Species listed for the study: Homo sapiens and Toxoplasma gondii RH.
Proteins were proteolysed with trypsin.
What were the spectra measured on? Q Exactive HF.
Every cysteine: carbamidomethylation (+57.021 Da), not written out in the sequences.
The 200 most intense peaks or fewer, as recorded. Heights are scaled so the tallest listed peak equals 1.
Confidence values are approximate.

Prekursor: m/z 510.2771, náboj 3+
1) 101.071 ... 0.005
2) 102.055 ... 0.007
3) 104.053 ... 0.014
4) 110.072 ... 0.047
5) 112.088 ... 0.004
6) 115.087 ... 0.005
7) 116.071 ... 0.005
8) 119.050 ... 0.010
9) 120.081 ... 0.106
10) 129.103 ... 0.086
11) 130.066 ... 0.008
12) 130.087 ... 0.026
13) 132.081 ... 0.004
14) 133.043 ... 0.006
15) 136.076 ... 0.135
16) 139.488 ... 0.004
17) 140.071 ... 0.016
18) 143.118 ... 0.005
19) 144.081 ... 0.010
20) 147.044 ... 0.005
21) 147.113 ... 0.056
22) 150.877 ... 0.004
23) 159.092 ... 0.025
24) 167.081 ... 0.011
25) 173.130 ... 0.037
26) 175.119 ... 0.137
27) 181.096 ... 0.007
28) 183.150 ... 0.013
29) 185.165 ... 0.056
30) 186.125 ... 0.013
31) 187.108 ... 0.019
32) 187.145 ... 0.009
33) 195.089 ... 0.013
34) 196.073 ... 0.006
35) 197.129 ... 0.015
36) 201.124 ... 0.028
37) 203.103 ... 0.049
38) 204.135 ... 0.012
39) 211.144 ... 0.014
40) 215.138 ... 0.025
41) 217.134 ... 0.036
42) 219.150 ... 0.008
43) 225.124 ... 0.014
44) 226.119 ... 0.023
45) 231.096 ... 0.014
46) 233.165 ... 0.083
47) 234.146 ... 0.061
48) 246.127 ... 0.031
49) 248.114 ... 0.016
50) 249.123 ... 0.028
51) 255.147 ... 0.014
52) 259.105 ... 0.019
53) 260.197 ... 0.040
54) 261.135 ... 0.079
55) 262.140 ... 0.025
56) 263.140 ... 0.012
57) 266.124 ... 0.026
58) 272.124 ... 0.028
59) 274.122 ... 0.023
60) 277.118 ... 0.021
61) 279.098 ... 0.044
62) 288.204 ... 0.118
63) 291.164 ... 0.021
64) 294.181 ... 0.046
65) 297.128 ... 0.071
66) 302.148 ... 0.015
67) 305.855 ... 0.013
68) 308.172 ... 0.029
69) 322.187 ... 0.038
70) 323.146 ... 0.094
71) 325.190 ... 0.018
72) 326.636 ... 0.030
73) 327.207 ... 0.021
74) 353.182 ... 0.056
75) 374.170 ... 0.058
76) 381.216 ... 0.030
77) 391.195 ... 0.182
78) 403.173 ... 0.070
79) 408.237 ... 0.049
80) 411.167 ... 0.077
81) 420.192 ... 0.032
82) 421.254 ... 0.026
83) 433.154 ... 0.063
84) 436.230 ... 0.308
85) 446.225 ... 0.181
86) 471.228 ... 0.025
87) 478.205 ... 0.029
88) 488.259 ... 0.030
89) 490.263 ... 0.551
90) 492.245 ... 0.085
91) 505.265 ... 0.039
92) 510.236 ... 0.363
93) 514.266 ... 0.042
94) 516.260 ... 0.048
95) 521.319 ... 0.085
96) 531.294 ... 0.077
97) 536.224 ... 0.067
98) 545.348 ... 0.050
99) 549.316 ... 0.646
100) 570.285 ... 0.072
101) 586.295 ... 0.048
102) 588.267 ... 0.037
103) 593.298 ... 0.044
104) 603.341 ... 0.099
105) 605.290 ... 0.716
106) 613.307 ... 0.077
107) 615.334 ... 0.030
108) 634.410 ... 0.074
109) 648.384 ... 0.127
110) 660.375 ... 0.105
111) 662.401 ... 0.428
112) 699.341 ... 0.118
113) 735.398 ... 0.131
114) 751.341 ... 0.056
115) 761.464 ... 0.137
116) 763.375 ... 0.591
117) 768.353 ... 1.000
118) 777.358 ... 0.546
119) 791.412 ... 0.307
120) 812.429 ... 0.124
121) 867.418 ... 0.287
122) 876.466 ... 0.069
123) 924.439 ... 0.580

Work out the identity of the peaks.
101.071 = a2; 110.072 = H immonium; 112.088 = R-NH3 immonium; 136.076 = Y immonium; 173.130 = int(VT-CO); 175.119 = y1; 195.089 = int(HG); 201.124 = int(VT); 248.114 = b3-H2O; 263.140 = int(VY); 266.124 = b3; 279.098 = int(YD); 308.172 = int(HGI); 323.146 = b4; 374.170 = y3-NH3; 391.195 = y3; 408.237 = a5; 421.254 = int(HGII); 436.230 = b5; 490.263 = y4; 521.319 = a6; 531.294 = b6-H2O; 549.316 = b6; 588.267 = y5-NH3; 605.290 = y5; 662.401 = b7; 761.464 = b8; 768.353 = y6; 867.418 = y7

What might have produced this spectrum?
{"GAHGIIIVYDVTDR": 0.99}

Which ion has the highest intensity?
m/z 768.353: y6, the last 6 residues (YDVTDR), charge 1+.